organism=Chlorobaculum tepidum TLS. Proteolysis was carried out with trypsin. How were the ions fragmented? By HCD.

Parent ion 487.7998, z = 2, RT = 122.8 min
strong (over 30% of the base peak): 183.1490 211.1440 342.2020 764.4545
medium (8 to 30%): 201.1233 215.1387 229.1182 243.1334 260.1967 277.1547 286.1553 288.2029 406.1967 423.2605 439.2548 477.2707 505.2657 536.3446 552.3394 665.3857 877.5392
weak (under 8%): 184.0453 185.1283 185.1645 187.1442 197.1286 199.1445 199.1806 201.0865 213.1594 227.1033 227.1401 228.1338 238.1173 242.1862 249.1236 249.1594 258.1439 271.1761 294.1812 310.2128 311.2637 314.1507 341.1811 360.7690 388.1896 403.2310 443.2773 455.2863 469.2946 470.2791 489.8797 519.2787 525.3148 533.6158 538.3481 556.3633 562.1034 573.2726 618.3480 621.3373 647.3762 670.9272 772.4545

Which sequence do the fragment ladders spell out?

Precursor neutral mass is 973.585 Da (m/z 487.7998, charge state 2+).

The y series is read from the C-terminus and starts from water plus a proton (19.018):
y2 260.1967: +241.1789 = a gap, perhaps K + L/I
y3 423.2605: +163.0638 = Y
y4 536.3446: +113.0841 = L/I
y5 665.3857: +129.0411 = E
y6 764.4545: +99.0688 = V
y7 877.5392: +113.0847 = L/I
From the last y ion up to MH+: 97.05 = P

b ladder, starting at 1.007 for a proton, read from the N-terminus:
b2 211.1440: +210.1367 = a gap, perhaps L/I + P
b3 310.2128: +99.0688 = V
b4 439.2548: +129.0420 = E
b5 552.3394: +113.0846 = L/I
What remains between the final b ion and the whole peptide (MH+, less water)? 404.24 = a gap that this step does not resolve

These singly charged ions give only part of the sequence: PLVELY<241.1789>. Each L may be isoleucine.

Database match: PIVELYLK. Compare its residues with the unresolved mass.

LK accounts for the 241.1789 gap (calc. 241.179).
The whole peptide comes to 973.585 Da, against 973.585 measured.

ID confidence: very high, 99%
Fragment assignments:
- a2+, 183.1490
- internal IV-CO, 185.1645
- internal VE-CO, 201.1233
- b2+, 211.1440
- internal IV, 213.1594
- internal EL-CO, 215.1387
- internal VE, 229.1182
- y2-H2O+, 242.1862
- internal EL, 243.1334
- internal LY-CO, 249.1594
- y2+, 260.1967
- internal LY, 277.1547
- b3+, 310.2128
- internal IVE, 342.2020
- internal ELY-H2O, 388.1896
- internal ELY, 406.1967
- y3+, 423.2605
- b4+, 439.2548
- internal IVEL, 455.2863
- internal VELY, 505.2657
- internal ELYL, 519.2787
- y4+, 536.3446
- b5+, 552.3394
- y5-H2O+, 647.3762
- y5+, 665.3857
- y6+, 764.4545
- y7+, 877.5392